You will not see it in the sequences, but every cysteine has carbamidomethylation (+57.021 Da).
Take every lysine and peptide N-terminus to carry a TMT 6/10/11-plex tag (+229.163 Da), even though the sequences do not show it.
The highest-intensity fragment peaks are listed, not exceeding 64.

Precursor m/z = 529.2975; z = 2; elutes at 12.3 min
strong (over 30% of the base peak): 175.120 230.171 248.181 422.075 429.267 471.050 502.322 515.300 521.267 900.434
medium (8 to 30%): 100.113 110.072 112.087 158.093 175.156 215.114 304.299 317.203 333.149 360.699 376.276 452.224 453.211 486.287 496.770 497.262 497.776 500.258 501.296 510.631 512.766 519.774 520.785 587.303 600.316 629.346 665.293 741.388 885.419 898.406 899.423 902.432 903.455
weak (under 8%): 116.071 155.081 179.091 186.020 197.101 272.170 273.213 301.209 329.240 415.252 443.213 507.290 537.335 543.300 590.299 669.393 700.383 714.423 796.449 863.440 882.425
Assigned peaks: {"175.12": "y1", "515.30": "y5", "741.39": "y7", "317.20": "b1", "543.30": "b3", "600.32": "b4", "796.45": "b6", "158.09": "y1-NH3", "520.79": "precursor-NH3^2", "112.09": "Imm-R-NH3", "230.17": "cleaved tag"}
Peptide: SPEGPVSR (probable)
Share of listed intensity explained: 24%
Protein: ubiquitinyl hydrolase 1 (Usp36, A0A0G2K033)
Residues: 429-436
Protein's organism: Rattus norvegicus
Observed mass: 1056.580 Da

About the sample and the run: Organism of origin: Rattus norvegicus. Conditions of this sample: material: adenohypophysis; multiplexed conditions: negative control and GnRH (gonadorelin) treated. The digest was prepared with trypsin. MS instrument: Q Exactive HF | fragmentation: HCD.